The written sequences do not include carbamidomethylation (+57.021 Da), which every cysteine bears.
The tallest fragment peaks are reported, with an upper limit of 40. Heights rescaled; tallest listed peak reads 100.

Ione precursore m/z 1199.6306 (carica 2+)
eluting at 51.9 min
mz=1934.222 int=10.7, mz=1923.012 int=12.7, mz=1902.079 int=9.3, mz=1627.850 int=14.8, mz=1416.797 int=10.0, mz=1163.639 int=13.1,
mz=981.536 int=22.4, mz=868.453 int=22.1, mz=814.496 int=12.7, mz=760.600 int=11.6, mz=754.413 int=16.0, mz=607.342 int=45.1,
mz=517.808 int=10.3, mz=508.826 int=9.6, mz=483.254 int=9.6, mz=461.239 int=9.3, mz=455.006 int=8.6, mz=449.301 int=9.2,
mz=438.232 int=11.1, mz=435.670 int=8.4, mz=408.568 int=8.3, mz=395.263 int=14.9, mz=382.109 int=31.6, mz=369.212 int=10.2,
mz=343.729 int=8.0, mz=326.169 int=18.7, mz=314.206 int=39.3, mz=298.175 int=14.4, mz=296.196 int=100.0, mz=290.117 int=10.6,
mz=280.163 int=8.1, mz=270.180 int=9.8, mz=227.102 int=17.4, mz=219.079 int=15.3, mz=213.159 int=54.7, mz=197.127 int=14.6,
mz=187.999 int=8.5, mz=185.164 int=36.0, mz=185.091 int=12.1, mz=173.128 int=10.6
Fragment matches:
b3-H2O: 296.196
b2: 213.159
y5: 607.342
b3: 314.206
a2: 185.164
y8: 981.536
y7: 868.453
y6: 754.413
b4-H2O: 395.263
int. VP: 197.127
int. TVP: 298.175
y10-CH4SO: 1163.639
int. PS: 185.091
int. PSIA: 369.212
int. PSIAN: 483.254
int. PSYL: 461.239
int. TVP-H2O: 280.163
Peptide call: VITVPSIANFEM(+15.99)VLNFPSYLK
P(correct): 0.90
Runners-up: none
Formula: C113H176N24O31S
Explained intensity: 61%
Cleavages seen: 6 of 20
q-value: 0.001
Protein: Glutamyl-tRNA synthetase (Fjoh_1005, A5FL88)
Position in protein: 259-279
Protein's organism: Flavobacterium johnsoniae
Precursor neutral mass: 2397.247 Da
Order not fixed by the main ion series: V1-I2, V4-V13, P17-K21

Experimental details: Organism: Flavobacterium johnsoniae UW101. The sample: strain: UW101; material: soluble fraction; extract: SDS-PAGE gel bands, trypsin digest. The protease used was trypsin. The instrument was Orbitrap Fusion Lumos.